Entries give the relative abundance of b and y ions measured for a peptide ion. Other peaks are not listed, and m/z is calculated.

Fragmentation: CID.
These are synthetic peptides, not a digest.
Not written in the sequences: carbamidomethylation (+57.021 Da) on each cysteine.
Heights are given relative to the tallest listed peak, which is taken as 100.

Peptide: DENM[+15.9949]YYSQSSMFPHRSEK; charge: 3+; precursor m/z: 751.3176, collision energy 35
245.077|7.73 "b2"
260.148|0.99 "y4 2+"
276.155|2.54 "y2"
359.120|5.90 "b3"
363.187|2.33 "y3"
377.204|13.94 "y6 2+"
450.738|6.54 "y7 2+"
506.155|15.21 "b4"
516.258|5.57 "y8 2+"
519.289|5.11 "y4"
559.774|7.72 "y9 2+"
603.290|18.33 "y10 2+"
656.347|6.68 "y5"
667.320|14.43 "y11 2+"
710.836|53.86 "y12 2+"
753.400|0.60 "y6"
792.367|79.64 "y13 2+"
832.282|6.36 "b6"
867.332|6.95 "b14 2+"
873.899|100.00 "y14 2+"
900.469|5.22 "y7"
945.383|3.25 "b15 2+"
947.417|39.09 "y15 2+"
988.899|10.10 "b16 2+"
1004.438|78.56 "y16 2+"
1031.509|5.93 "y8"
1047.372|4.47 "b8"
1053.420|15.00 "b17 2+"
1068.959|0.95 "y17 2+"
1118.541|1.29 "y9"
1134.404|0.38 "b9"
1205.573|0.84 "y10"
1221.436|0.83 "b10"
1352.477|1.59 "b11"
1420.664|0.20 "y12"
1499.545|0.58 "b12"
1733.657|0.48 "b14"

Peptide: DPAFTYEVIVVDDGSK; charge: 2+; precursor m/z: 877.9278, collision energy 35
284.124|12.56 "b3"
291.166|5.66 "y3"
406.193|12.78 "y4"
431.193|17.99 "b4"
466.258|0.16 "y9 2+"
521.220|38.99 "y5"
532.240|25.32 "b5"
612.311|0.47 "y11 2+"
620.289|48.68 "y6"
695.304|20.53 "b6"
719.357|71.88 "y7"
736.369|2.00 "y13 2+"
771.888|1.25 "y14 2+"
820.414|10.10 "y15 2+"
824.346|33.03 "b7"
832.441|65.48 "y8"
923.415|56.15 "b8"
931.509|36.55 "y9"
1036.499|52.20 "b9"
1060.552|49.78 "y10"
1135.567|36.89 "b10"
1223.615|58.84 "y11"
1234.635|27.39 "b11"
1324.663|100.00 "y12"
1349.662|2.61 "b12"
1464.689|2.39 "b13"
1471.731|25.32 "y13"
1521.711|0.98 "b14"
1542.769|3.47 "y14"
1608.743|4.26 "b15"

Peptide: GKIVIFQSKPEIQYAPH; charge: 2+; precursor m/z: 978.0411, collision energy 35
299.208|0.65 "b3"
324.167|3.53 "y3"
398.276|5.28 "b4"
437.263|0.28 "b8 2+"
487.230|5.13 "y4"
501.311|0.14 "b9 2+"
511.360|11.15 "b5"
585.301|0.54 "y10 2+"
614.358|0.52 "b11 2+"
615.289|6.12 "y5"
649.330|0.34 "y11 2+"
658.429|13.62 "b6"
722.865|1.50 "y12 2+"
728.373|8.18 "y6"
779.407|5.65 "y13 2+"
786.487|14.42 "b7"
816.461|2.90 "b14 2+"
828.941|12.40 "y14 2+"
851.980|19.17 "b15 2+"
857.415|3.58 "y7"
873.519|18.99 "b8"
885.483|7.83 "y15 2+"
900.506|25.10 "b16 2+"
949.530|4.91 "y16 2+"
954.468|79.00 "y8"
1001.614|44.68 "b9"
1082.563|18.86 "y9"
1098.667|1.10 "b10"
1169.595|30.93 "y10"
1227.710|8.83 "b11"
1297.654|8.97 "y11"
1340.794|15.70 "b12"
1444.722|30.00 "y12"
1468.852|12.85 "b13"
1557.806|9.53 "y13"
1631.916|17.05 "b14"
1656.874|1.82 "y14"
1702.953|100.00 "b15"
1800.005|4.06 "b16"

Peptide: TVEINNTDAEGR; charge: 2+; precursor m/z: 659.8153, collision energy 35
201.123|14.34 "b2"
232.140|15.45 "y2"
330.166|40.33 "b3"
361.183|13.65 "y3"
381.672|0.36 "y7 2+"
432.220|17.29 "y4"
438.694|2.06 "y8 2+"
443.250|22.02 "b4"
495.236|4.48 "y9 2+"
547.247|32.67 "y5"
557.293|10.42 "b5"
559.757|90.14 "y10 2+"
609.291|4.44 "y11 2+"
648.295|29.00 "y6"
671.336|2.38 "b6"
762.338|32.81 "y7"
772.384|13.45 "b7"
876.381|100.00 "y8"
887.411|11.75 "b8"
958.448|4.86 "b9"
989.465|60.89 "y9"
1087.490|12.57 "b10"
1118.507|79.44 "y10"
1144.512|1.79 "b11"

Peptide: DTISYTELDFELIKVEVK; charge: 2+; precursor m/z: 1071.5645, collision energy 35
330.166|1.41 "b3"
375.224|9.34 "y3"
417.198|4.43 "b4"
474.292|18.62 "y4"
580.261|2.47 "b5"
602.387|49.17 "y5"
610.350|1.53 "y10 2+"
666.892|2.77 "y11 2+"
681.309|8.72 "b6"
715.471|21.62 "y6"
731.414|12.15 "y12 2+"
781.937|10.94 "y13 2+"
810.352|20.76 "b7"
828.555|36.65 "y7"
834.922|3.32 "b14 2+"
863.469|30.74 "y14 2+"
884.456|1.05 "b15 2+"
923.436|13.28 "b8"
957.598|34.67 "y8"
998.512|0.83 "b17 2+"
1014.051|79.39 "y17 2+"
1038.463|24.57 "b9"
1104.666|82.28 "y9"
1185.531|3.12 "b10"
1219.693|100.00 "y10"
1314.574|17.61 "b11"
1332.777|65.48 "y11"
1427.658|8.12 "b12"
1461.820|63.09 "y12"
1540.742|16.27 "b13"
1562.868|52.59 "y13"
1668.837|1.73 "b14"
1725.931|5.05 "y14"
1767.905|24.99 "b15"
1812.963|16.78 "y15"
1896.948|13.67 "b16"
1926.047|1.24 "y16"
1996.016|4.04 "b17"

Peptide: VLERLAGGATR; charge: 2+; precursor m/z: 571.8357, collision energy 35
175.119|22.99 "y1"
213.160|9.41 "b2"
276.167|3.80 "y2"
306.197|3.96 "b5 2+"
323.188|2.61 "y7 2+"
342.202|5.74 "b3"
347.204|2.12 "y3"
370.227|2.38 "b7 2+"
401.238|100.00 "y8 2+"
404.225|9.32 "y4"
434.256|2.60 "b9 2+"
461.247|33.03 "y5"
465.759|14.25 "y9 2+"
498.303|28.30 "b4"
522.301|7.18 "y10 2+"
532.284|51.51 "y6"
611.388|33.08 "b5"
645.368|48.39 "y7"
682.425|20.87 "b6"
739.446|9.70 "b7"
796.468|9.50 "b8"
801.469|3.20 "y8"
867.505|22.09 "b9"
930.512|1.79 "y9"
968.552|47.46 "b10"

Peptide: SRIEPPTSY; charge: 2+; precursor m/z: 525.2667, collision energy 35
182.081|17.11 "y1"
244.140|1.58 "b2"
269.113|26.64 "y2"
292.164|0.31 "b5 2+"
340.690|2.27 "b6 2+"
357.224|1.69 "b3"
370.161|0.56 "y3"
391.214|2.31 "b7 2+"
434.730|38.18 "b8 2+"
467.214|7.14 "y4"
481.751|0.09 "y8 2+"
486.267|100.00 "b4"
564.266|87.40 "y5"
583.320|7.19 "b5"
680.373|1.02 "b6"
693.309|1.08 "y6"
781.420|41.21 "b7"
806.393|2.21 "y7"
868.452|41.36 "b8"

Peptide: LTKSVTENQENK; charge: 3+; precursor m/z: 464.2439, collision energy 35
147.113|1.89 "y1"
215.139|14.87 "b2"
259.632|1.40 "y4 2+"
261.156|15.37 "y2"
265.171|0.76 "b5 2+"
315.695|9.63 "b6 2+"
316.654|17.19 "y5 2+"
343.234|1.79 "b3"
380.216|16.42 "b7 2+"
381.175|6.06 "y6 2+"
390.198|20.08 "y3"
430.266|1.74 "b4"
431.699|20.00 "y7 2+"
437.237|12.11 "b8 2+"
481.233|1.87 "y8 2+"
501.267|20.75 "b9 2+"
518.257|15.75 "y4"
524.749|2.22 "y9 2+"
529.334|10.70 "b5"
565.788|11.44 "b10 2+"
588.796|100.00 "y10 2+"
622.810|5.86 "b11 2+"
630.382|32.71 "b6"
632.300|43.36 "y5"
639.320|47.02 "y11 2+"
759.425|11.00 "b7"
761.342|11.63 "y6"
862.390|2.04 "y7"
873.468|1.46 "b8"
961.458|0.09 "y8"
1001.526|0.35 "b9"
1048.491|1.16 "y9"
1130.569|0.05 "b10"

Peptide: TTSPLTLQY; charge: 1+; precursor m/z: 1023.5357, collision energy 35
290.135|0.12 "b3"
310.140|2.19 "y2"
387.187|0.42 "b4"
423.224|2.33 "y3"
500.271|3.44 "b5"
524.271|6.26 "y4"
601.319|8.35 "b6"
637.356|0.89 "y5"
714.403|27.27 "b7"
734.408|100.00 "y6"
821.440|34.91 "y7"
842.462|40.11 "b8"
922.488|0.42 "y8"

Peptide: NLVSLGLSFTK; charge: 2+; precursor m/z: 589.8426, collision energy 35
228.134|22.73 "b2"
248.160|9.11 "y2"
298.176|1.90 "y5 2+"
327.203|38.50 "b3"
383.229|1.08 "y7 2+"
395.229|40.28 "y3"
414.235|7.42 "b4"
426.745|1.55 "y8 2+"
476.279|8.44 "y9 2+"
482.261|14.49 "y4"
527.319|8.01 "b5"
532.821|9.43 "y10 2+"
584.340|0.41 "b6"
595.345|2.16 "y5"
652.366|32.91 "y6"
697.424|4.30 "b7"
765.451|13.09 "y7"
784.456|28.00 "b8"
852.483|100.00 "y8"
931.525|12.63 "b9"
951.551|87.01 "y9"
1032.572|11.57 "b10"
1064.635|0.52 "y10"